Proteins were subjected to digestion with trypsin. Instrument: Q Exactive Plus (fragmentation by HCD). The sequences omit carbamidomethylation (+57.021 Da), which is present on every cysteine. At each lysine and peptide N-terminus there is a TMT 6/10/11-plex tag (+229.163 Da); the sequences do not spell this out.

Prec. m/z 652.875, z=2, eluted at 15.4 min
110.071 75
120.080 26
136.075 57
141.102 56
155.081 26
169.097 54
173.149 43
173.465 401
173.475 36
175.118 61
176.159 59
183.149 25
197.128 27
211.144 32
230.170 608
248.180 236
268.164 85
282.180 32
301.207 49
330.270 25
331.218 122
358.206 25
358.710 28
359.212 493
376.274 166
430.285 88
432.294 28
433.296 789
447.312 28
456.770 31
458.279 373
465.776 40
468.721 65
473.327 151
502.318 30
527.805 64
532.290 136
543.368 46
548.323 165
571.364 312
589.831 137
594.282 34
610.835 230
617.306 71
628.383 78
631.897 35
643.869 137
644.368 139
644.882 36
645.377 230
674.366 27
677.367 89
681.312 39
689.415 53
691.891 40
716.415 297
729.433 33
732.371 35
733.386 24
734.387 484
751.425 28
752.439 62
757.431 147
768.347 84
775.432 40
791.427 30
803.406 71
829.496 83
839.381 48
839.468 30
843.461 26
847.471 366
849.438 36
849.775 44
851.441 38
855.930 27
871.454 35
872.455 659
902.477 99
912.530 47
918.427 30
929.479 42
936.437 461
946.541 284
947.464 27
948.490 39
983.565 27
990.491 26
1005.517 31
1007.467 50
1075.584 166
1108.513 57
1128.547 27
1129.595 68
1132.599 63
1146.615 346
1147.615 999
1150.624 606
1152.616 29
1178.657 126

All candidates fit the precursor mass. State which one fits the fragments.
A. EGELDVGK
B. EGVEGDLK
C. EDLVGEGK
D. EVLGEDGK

The answer is EVLGEDGK, option D.

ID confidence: 99%
Fragment assignments:
y2: 433.296
b6: 872.455
intact tag: 230.170
b1: 359.212
y5: 734.387
b2: 458.279
y6: 847.471
b3: 571.364
y7: 946.541
y1: 376.274
y3: 548.323
b5: 757.431
precursor-NH3^2: 644.368
precursor-H2O^2: 643.869
a1: 331.218
y4: 677.367
a2: 430.285
b4: 628.383
a3: 543.368
b7: 929.479
a5: 729.433